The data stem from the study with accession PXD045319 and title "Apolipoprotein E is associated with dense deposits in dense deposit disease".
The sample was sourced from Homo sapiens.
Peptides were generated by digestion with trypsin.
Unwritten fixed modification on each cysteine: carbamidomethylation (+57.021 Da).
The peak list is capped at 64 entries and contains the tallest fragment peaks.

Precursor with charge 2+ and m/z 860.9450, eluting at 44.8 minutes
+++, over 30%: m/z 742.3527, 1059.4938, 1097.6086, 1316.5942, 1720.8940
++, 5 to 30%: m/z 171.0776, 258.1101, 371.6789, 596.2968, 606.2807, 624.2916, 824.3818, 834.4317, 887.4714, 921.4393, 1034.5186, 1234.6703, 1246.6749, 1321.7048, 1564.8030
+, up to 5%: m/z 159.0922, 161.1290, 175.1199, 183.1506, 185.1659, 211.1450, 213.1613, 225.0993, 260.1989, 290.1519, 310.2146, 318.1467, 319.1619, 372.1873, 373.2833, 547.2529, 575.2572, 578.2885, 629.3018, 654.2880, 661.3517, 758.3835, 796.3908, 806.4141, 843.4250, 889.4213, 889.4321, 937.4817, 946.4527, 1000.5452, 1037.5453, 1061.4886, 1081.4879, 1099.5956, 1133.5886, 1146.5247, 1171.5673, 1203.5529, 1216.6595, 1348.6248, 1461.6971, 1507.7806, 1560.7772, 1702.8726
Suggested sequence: unidentified
Measured neutral mass: 1719.875 Da